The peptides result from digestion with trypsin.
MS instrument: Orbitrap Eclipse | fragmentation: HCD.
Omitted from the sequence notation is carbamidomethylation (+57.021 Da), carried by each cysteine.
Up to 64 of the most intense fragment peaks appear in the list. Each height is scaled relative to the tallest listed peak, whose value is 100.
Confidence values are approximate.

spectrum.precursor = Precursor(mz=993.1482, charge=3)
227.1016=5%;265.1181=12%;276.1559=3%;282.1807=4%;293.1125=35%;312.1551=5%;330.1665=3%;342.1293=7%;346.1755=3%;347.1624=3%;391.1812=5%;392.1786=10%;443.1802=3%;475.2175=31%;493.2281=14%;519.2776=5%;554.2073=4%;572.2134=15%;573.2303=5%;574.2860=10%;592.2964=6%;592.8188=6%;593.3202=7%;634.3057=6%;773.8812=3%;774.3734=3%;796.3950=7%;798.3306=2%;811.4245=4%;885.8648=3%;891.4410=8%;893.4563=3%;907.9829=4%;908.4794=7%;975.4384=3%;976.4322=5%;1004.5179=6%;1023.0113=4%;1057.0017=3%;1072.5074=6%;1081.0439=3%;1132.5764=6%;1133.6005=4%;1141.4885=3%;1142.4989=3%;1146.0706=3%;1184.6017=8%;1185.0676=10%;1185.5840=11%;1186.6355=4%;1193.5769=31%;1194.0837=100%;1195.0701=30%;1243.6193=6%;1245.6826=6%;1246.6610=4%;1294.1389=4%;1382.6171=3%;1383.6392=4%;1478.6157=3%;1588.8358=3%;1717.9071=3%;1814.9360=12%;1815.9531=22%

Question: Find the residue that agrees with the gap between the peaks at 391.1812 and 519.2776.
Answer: That is a gap of 128.0964, so it matches lysine (K) (residue mass 128.0950).

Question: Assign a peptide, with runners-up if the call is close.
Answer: YEVTVPEDTEPETEILQISAVDKDEK (99%)

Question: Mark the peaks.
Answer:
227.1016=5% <PE internal>;265.1181=12% <a2>;276.1559=3% <y2>;282.1807=4% <?>;293.1125=35% <b2>;312.1551=5% <EVT-H2O internal>;330.1665=3% <EVT internal>;342.1293=7% <PED internal>;346.1755=3% <?>;347.1624=3% <?>;391.1812=5% <y3>;392.1786=10% <b3>;443.1802=3% <?>;475.2175=31% <b4-H2O>;493.2281=14% <b4>;519.2776=5% <y4>;554.2073=4% <?>;572.2134=15% <?>;573.2303=5% <?>;574.2860=10% <b5-H2O>;592.2964=6% <b5>;592.8188=6% <?>;593.3202=7% <?>;634.3057=6% <y5>;773.8812=3% <?>;774.3734=3% <?>;796.3950=7% <?>;798.3306=2% <?>;811.4245=4% <?>;885.8648=3% <?>;891.4410=8% <y8>;893.4563=3% <?>;907.9829=4% <y16++>;908.4794=7% <y16++ isotope>;975.4384=3% <?>;976.4322=5% <?>;1004.5179=6% <y9>;1023.0113=4% <y18++>;1057.0017=3% <?>;1072.5074=6% <?>;1081.0439=3% <?>;1132.5764=6% <y10>;1133.6005=4% <?>;1141.4885=3% <?>;1142.4989=3% <?>;1146.0706=3% <?>;1184.6017=8% <?>;1185.0676=10% <y21-NH3++>;1185.5840=11% <?>;1186.6355=4% <?>;1193.5769=31% <y21++>;1194.0837=100% <?>;1195.0701=30% <?>;1243.6193=6% <?>;1245.6826=6% <y11>;1246.6610=4% <?>;1294.1389=4% <b23++>;1382.6171=3% <?>;1383.6392=4% <?>;1478.6157=3% <?>;1588.8358=3% <y14>;1717.9071=3% <y15>;1814.9360=12% <y16>;1815.9531=22% <y16 isotope>

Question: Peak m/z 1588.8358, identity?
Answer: m/z: 1588.8358 | Ion: y14 | Description: the last 14 residues (TEILQISAVDKDEK), charge 1+

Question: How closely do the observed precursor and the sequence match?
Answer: Calc. m/z 993.1519, error -3.7 ppm.

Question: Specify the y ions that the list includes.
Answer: y2, y3, y4, y5, y8, y9, y10, y11, y14, y15, y16, y18 and y21.